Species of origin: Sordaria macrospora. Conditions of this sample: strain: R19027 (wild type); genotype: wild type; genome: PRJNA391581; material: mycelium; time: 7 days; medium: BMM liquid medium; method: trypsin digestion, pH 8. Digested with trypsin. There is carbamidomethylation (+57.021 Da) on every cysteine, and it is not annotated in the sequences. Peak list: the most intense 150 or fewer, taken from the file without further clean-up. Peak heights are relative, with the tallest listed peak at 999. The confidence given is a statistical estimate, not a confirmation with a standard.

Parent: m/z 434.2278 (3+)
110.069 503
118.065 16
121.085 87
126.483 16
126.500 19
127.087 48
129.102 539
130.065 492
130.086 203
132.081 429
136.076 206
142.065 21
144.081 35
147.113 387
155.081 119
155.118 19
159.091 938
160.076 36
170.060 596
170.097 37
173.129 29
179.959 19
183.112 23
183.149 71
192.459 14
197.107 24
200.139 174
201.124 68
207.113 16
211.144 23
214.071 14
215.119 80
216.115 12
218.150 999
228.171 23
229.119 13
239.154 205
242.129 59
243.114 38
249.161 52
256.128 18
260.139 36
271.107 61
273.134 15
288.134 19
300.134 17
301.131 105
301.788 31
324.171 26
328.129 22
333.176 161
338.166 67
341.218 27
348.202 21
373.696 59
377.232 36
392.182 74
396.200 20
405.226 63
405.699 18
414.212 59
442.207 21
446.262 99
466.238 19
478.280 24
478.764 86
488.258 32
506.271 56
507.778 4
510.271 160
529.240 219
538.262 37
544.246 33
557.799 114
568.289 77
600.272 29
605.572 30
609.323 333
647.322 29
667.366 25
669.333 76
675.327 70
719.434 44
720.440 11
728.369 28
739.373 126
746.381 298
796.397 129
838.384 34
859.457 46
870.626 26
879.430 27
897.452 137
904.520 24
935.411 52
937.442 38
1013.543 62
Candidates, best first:
1. WTGPLHYIDAK | confident, 99%
Error: +0.3 ppm; Explained intensity: 62%; Cleavages seen: 10 of 10; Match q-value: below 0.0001; Stretches of unproven order: none
Fragment assignments:
110.069: immonium H
127.087: internal-GP-CO
129.102: y1-H2O
130.086: y1-NH3
136.076: immonium Y
147.113: y1
155.081: internal-GP
159.091: immonium W
183.149: internal-PL-CO
200.139: y2-H2O
201.124: y2-NH3
211.144: internal-PL
215.119: y4-NH3^2
218.150: y2
229.119: internal-ID
256.128: internal-TGP
260.139: a2
273.134: internal-HY-CO
288.134: b2
301.131: internal-HY
333.176: y3
348.202: internal-PLH
373.696: y6^2
392.182: internal-YID
405.226: internal-GPLH
414.212: a4
442.207: b4
446.262: y4
478.764: y8^2
529.240: internal-HYID
557.799: y10^2
609.323: y5
728.369: y6-H2O
739.373: internal-PLHYID
746.381: y6
859.457: y7
1013.543: y9